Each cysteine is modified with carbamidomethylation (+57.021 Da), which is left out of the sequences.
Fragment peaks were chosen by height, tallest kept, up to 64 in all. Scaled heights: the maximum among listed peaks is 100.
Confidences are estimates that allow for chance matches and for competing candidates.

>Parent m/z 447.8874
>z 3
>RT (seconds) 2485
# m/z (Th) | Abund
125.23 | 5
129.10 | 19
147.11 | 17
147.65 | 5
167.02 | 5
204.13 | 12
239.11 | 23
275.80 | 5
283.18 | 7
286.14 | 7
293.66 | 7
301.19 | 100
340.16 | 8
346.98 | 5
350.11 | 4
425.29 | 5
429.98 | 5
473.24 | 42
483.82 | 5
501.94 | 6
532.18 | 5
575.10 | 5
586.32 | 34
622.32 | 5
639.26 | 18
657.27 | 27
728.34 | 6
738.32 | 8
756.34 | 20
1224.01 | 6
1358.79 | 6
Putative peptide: THTMEGVIGDPGK (confidence 0.99)
Modified residues: none | Elemental formula: C56H92N16O20S | Calculated mass: 1340.6395 Da | Backbone bonds with an ion: 8 of 12 | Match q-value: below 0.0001 | Protein: Kinesin-like protein (LOC113504608, A0A7E5WR31) | Species: Trichoplusia ni | Precursor neutral mass: 1340.640 Da | Order not fixed by the main ion series: T1-H2, M4-G6, G9-D10
Marked peaks:
y1	147.11
y2	204.13
y3	301.19
y5	473.24
y6	586.32
y6++	293.66
b2	239.11
b3	340.16
b6	657.27
b7	756.34
y1-H2O	129.10
y3-H2O	283.18
b6-H2O	639.26
b7-H2O	738.32
a7	728.34
int EGV	286.14

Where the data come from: The sample originates from Trichoplusia ni. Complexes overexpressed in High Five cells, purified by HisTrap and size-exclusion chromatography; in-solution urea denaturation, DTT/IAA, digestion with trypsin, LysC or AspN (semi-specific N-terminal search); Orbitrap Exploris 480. The sample was digested using trypsin. Instrument: Orbitrap Exploris 480; fragmentation: HCD.